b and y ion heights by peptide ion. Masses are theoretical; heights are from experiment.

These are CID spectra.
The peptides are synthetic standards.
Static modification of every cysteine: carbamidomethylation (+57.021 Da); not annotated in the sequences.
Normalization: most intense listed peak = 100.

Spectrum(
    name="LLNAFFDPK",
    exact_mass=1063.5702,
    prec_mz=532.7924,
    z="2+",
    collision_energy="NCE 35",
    mz=np.array([227.175,244.166,327.168,341.218,359.193,412.255,419.708,476.250,506.261,559.324,653.329,706.392,724.366,821.419,838.409,951.493]),
    I=np.array([29,51,2,12,12,16,9,4,22,11,39,9,23,59,100,5]),
    label=["b2","y2","y5^2","b3","y3","b4","y7^2","y8^2","y4","b5","y5","b6","y6","b7","y7","y8"]
)

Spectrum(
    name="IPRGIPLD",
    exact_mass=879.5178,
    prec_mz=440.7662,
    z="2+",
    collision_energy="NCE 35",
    mz=np.array([134.045,211.144,247.129,317.705,344.182,367.245,374.247,384.224,424.267,537.351,634.404,670.388,747.488,767.441]),
    I=np.array([4,10,2,29,71,3,100,8,3,83,28,2,19,4]),
    label=["y1","b2","y2","b6^2","y3","b3","b7^2","y7^2","b4","b5","b6","y6","b7","y7"]
)

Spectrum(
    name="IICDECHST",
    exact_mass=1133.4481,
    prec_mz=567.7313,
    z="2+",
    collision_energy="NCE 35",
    mz=np.array([227.175,344.156,387.206,454.647,464.686,502.233,504.187,508.202,511.189,631.276,633.230,748.257,791.306,908.287,928.365,1015.397,1021.371]),
    I=np.array([23,2,12,41,2,5,7,17,13,3,6,22,2,100,2,1,3]),
    label=["b2","y3","b3","y7^2","b7^2","b4","y4","b8^2","y8^2","b5","y5","y6","b6","y7","b7","b8","y8"]
)

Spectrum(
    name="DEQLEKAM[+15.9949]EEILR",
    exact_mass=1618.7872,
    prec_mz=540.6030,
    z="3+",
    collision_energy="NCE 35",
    mz=np.array([175.119,201.147,245.077,288.203,372.182,373.135,401.287,403.707,407.701,439.226,481.218,486.219,503.273,530.330,567.795,610.261,615.262,624.337,659.372,666.803,688.366,723.345,743.357,806.408,814.394,877.445,961.430]),
    I=np.array([2,1,23,5,1,21,9,8,2,11,9,17,38,9,100,8,11,94,18,3,77,2,2,3,4,2,1]),
    label=["y1","y3^2","b2","y2","b6^2","b3","y3","y6^2","b7^2","y7^2","b8^2","b4","y8^2","y4","y9^2","b10^2","b5","y10^2","y5","b11^2","y11^2","b12^2","b6","y6","b7","y7","b8"]
)

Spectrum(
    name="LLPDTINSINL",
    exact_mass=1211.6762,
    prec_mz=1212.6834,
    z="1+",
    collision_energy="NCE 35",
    mz=np.array([540.303,560.304,653.387,673.388,767.430,774.436,854.462,967.546,986.515,1081.589,1099.599]),
    I=np.array([6,3,10,1,5,2,18,36,100,39,3]),
    label=["b5","y5","b6","y6","b7","y7","b8","b9","y9","b10","y10"]
)

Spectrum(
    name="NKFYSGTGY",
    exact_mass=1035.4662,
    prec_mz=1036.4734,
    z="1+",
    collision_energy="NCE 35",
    mz=np.array([340.150,390.214,397.172,484.204,553.277,640.309,647.267,697.330,794.336,798.378,855.400,922.430]),
    I=np.array([1,13,2,9,60,27,36,22,33,64,100,20]),
    label=["y3","b3","y4","y5","b4","b5","y6","b6","y7","b7","b8","y8"]
)